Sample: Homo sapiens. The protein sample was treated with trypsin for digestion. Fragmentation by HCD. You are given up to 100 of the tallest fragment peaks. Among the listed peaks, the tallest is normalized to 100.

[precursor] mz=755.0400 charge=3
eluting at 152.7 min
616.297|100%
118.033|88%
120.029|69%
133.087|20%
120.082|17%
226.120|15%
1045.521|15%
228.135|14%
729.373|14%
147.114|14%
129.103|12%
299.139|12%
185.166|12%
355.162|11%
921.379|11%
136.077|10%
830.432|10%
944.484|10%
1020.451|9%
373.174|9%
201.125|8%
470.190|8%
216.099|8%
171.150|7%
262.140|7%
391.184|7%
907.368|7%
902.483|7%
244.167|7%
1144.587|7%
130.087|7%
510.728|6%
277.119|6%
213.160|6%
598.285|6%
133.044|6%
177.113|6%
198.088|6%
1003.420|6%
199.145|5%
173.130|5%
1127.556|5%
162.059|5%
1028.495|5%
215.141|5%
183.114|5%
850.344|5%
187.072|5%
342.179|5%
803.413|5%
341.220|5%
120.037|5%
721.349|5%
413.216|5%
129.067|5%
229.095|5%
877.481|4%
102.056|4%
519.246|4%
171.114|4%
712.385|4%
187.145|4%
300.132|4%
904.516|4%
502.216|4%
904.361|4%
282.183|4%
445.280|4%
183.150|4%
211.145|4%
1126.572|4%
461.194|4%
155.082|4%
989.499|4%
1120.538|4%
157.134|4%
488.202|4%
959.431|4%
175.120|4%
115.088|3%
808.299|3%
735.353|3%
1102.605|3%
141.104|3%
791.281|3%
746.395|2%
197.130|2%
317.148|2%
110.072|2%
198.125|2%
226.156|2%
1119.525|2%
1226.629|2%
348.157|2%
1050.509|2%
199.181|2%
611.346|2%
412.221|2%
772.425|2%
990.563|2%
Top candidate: INN(deam)AC(cam)FEAVVVTNTIPQEDK, 0.95
Formula: C97H155N25O35S
Calculated mass: 2262.0838 Da
Bond coverage: 14 of 19
From protein: Ribose-phosphate pyrophosphokinase 1 (PRPS1, P60891)
Position in protein: 261-280
Order not fixed by the main ion series: I1-N2, N3-E7
Peak identities: y1 = 147.114; y2 = 262.140; y3 = 391.184; y4 = 519.246; y5 = 616.297; y6 = 729.373; y7 = 830.432; y8 = 944.484; y9 = 1045.521; y10 = 1144.587; b2 = 228.135; b7 = 850.344; b8 = 921.379; b9 = 1020.451; b10 = 1119.525; y1-H2O = 129.103; y1-NH3 = 130.087; y3-H2O = 373.174; y4-NH3 = 502.216; y5-H2O = 598.285; y9-NH3 = 1028.495; y10-H2O = 1126.572; y10-NH3 = 1127.556; y11-NH3 = 1226.629; b8-NH3 = 904.361; b9-NH3 = 1003.420; internal-TNT-H2O = 299.139; internal-TNT = 317.148; internal-FEA = 348.157; internal-PQE = 355.162; internal-PQED = 470.190; immonium E = 102.056; immonium F = 120.082; immonium C(cam) = 133.044